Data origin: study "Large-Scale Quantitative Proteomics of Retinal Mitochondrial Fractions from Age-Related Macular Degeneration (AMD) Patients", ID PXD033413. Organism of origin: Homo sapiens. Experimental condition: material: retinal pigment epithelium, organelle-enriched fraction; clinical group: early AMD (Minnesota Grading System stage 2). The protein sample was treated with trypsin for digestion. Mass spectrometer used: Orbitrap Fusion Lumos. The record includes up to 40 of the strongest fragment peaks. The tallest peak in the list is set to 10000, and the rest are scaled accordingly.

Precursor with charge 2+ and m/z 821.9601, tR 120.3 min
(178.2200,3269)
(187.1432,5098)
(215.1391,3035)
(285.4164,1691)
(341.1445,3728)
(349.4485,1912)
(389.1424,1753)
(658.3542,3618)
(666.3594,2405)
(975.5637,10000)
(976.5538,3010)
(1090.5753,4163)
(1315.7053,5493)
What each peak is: 666.3594 (y6), 975.5637 (y9 +PVL), 1315.7053 (y12 +PQD), 658.3542 (y12(2+)), 215.1391 (b2 +TI), 187.1432 (a2), 341.1445 (internal PQD)
Interpretation: TIIPQDPVLFSGSLR
Confidence: probable, 90%
PTMs: none; Molecular formula: C75H123N19O22; Precursor error: -2.0 ppm; Explained intensity: 68%; Bond coverage: 4 of 14; Protein's organism: Homo sapiens; Cleavage: one end was not made by the enzyme; Residues whose order the peaks leave open: T1-I2, P4-D6, P7-L9, F10-R15